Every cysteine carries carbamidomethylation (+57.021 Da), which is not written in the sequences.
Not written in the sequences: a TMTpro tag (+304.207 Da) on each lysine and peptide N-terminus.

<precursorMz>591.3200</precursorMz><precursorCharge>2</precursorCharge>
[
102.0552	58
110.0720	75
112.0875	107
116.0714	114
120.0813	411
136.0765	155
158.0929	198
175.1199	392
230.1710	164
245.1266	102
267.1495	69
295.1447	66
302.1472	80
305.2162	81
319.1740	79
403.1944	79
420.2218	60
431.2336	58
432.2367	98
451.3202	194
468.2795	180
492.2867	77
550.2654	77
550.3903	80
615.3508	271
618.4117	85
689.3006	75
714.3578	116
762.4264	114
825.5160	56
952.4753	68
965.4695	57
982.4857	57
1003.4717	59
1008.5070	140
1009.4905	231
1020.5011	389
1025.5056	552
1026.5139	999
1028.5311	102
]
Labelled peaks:
y1 +R 175.1199
y3 +GS 319.1740
y4 +T 420.2218
y6 +FF 714.3578
b1 +Y 468.2795
b2 +F 615.3508
y1-NH3 158.0929
y2-NH3 245.1266
y3-NH3 302.1472
y4-NH3 403.1944
y5-NH3 550.2654
Imm-R-NH3 112.0875
Imm-F 120.0813
Imm-Y 136.0765
tag ion 305.2162
Possible identities:
#1 YFFTGSR	0.99
Mods: only the fixed ones | Molecular formula: C50[13C]7H81N11[15N]2O14 | Mass error: +4.5 ppm | Bonds covered: 5 of 6 | Precursor neutral mass: 1180.625 Da

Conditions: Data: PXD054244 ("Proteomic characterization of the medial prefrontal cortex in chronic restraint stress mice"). The sample is from Mus musculus. Sample details: material: medial prefrontal cortex. Protease: trypsin. Mass spectrometer used: Orbitrap Fusion Lumos.